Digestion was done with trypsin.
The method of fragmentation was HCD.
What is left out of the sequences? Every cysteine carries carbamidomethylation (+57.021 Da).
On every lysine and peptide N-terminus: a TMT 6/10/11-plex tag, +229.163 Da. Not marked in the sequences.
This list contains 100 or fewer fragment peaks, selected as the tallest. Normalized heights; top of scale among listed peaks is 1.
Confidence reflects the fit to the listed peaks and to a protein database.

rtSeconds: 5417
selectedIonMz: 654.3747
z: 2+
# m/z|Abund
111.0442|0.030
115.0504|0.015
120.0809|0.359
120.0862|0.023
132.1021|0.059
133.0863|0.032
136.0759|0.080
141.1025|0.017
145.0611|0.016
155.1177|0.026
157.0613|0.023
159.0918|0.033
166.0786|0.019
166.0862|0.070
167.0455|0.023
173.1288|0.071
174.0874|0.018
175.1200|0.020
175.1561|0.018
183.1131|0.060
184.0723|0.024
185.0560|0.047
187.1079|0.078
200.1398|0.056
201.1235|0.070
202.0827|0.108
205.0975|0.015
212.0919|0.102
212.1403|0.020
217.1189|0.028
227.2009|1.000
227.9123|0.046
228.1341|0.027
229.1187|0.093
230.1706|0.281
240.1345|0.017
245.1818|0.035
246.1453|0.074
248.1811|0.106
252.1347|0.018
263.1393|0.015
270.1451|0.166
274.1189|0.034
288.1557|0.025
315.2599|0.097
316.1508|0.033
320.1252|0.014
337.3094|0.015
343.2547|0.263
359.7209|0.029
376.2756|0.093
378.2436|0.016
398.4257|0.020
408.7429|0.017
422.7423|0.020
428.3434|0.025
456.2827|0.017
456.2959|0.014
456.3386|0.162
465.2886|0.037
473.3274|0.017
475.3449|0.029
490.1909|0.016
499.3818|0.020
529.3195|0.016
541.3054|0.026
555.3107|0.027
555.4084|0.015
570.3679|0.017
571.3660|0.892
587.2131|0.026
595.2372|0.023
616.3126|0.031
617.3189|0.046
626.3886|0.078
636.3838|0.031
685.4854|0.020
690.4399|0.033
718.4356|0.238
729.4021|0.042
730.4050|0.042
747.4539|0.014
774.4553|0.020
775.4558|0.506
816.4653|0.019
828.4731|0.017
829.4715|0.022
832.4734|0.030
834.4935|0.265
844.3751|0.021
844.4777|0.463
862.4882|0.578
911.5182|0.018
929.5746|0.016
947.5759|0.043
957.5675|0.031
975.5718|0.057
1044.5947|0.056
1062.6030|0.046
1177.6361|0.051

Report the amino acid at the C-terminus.
L/I, that is, leucine or isoleucine.

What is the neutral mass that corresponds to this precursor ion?
The calculation (m/z − 1.00728) × 2 returns 1306.735 Da.

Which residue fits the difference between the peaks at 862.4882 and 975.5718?
The match is leucine or isoleucine (L/I): gap 113.0836, residue mass 113.0841.

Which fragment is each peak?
[(120.0809, "immonium F"), (132.1021, "y1"), (145.0611, "GS internal"), (173.1288, "SL-CO internal"), (174.0874, "SN-CO internal"), (183.1131, "SL-H2O internal"), (184.0723, "SN-H2O internal"), (201.1235, "SL internal"), (202.0827, "SN internal"), (205.0975, "FG internal"), (228.1341, "y2-H2O"), (229.1187, "y2-NH3"), (230.1706, "intact tag"), (246.1453, "y2"), (270.1451, "SLS-H2O internal"), (288.1557, "SLS internal"), (315.2599, "a1"), (316.1508, "y3-NH3"), (320.1252, "DFG internal"), (343.2547, "b1"), (428.3434, "a2"), (456.3386, "b2"), (571.3660, "b3"), (690.4399, "a4"), (718.4356, "b4"), (775.4558, "b5"), (834.4935, "a6"), (844.4777, "b6-H2O"), (862.4882, "b6"), (947.5759, "a7"), (957.5675, "b7-H2O"), (975.5718, "b7"), (1044.5947, "b8-H2O"), (1062.6030, "b8")]

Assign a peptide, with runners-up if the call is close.
LLDFGSLSNL
Est. probability: 0.99

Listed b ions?
b1, b2, b3, b4, b5, b6, b7 and b8.

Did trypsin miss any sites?
Zero.

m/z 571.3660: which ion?
The ion b3 accounts for m/z 571.3660: the first 3 residues (LLD), charge 1+.

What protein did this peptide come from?
Small ribosomal subunit protein eS17 (RPS17, P08708), residues 108 to 117.